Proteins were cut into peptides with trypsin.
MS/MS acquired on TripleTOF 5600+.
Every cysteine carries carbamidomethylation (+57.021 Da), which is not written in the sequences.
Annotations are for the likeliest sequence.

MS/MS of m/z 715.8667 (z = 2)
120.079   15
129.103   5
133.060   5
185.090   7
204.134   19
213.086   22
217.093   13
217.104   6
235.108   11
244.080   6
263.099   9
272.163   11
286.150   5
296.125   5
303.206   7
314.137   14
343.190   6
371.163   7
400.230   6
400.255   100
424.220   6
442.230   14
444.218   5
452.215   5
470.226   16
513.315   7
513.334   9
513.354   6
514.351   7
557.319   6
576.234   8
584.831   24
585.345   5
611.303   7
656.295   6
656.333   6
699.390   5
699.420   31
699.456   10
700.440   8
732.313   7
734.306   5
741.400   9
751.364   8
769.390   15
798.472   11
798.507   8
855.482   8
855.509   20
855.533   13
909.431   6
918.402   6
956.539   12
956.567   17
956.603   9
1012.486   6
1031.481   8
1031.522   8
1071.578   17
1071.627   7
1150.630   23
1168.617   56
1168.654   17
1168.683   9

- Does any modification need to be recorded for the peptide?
  No modification to report.

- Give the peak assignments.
  204.13 = y2 +GK | 303.21 = y3 +V | 400.26 = y4 +P | 513.33 = y5 +L | 699.42 = y6 +W | 798.47 = y7 +V | 855.51 = y8 +G | 956.57 = y9 +T | 1071.58 = y10 +D | 1168.65 = y11 +P | 584.83 = y11++ | 263.10 = b2 +FD | 576.23 = b5 +PDT | 732.31 = b7 +GV | 918.40 = b8 +W | 1031.48 = b9 +L | 129.10 = y1-H2O | 1150.63 = y11-H2O | 235.11 = a2 | 185.09 = int DP-CO | 213.09 = int DP | 296.13 = int PDT-H2O | 314.14 = int PDT | 470.23 = int PDTGV | 120.08 = immonium F

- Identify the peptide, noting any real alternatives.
  FDPDTGVWLPVGK - 99%

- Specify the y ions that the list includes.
  y2, y3, y4, y5, y6, y7, y8, y9, y10 and y11.

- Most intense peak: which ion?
  The peak at m/z 400.255 is the ion y4, which here means the last 4 residues (PVGK), charge 1+.